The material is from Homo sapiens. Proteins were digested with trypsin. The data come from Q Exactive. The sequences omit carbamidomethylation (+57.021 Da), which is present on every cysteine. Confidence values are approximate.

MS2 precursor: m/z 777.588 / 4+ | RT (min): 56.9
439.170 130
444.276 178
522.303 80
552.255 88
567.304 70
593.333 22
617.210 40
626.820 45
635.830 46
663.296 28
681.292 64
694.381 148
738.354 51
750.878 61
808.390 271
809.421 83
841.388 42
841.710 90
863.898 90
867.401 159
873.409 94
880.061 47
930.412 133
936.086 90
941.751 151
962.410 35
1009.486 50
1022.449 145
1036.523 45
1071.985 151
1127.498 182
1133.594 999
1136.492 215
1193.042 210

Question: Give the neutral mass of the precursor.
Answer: Result 3106.323 Da; calc: (m/z − 1.00728) × 4.

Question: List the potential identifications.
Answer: SVWDHIEVS[+79.9663]DDEDETHPNIDTASLFR - 98%

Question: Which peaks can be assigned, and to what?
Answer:
mz,ion
439.170,int(WDH)
522.303,y4
552.255,int(WDHI)
567.304,y10++
593.333,y5
626.820,y11-H2O++
635.830,y11++
694.381,y6
738.354,b6
750.878,y13++
808.390,y14++
809.421,y7
863.898,y15-H2O++
867.401,b7
930.412,y16++
1022.449,y18-H3PO4++
1036.523,y9
1071.985,y19-H3PO4++
1133.594,y10
1136.492,y20-H3PO4++
1193.042,y21-H3PO4++

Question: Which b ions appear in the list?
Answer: b6 and b7.

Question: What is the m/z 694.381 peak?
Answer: m/z 694.381 is labelled y6, which refers to the last 6 residues (TASLFR), charge 1+.

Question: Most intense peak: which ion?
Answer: m/z 1133.594 is labelled y10, which refers to the last 10 residues (PNIDTASLFR), charge 1+.

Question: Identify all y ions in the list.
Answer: y4, y5, y6, y7, y9, y10, y11, y13, y14 and y16.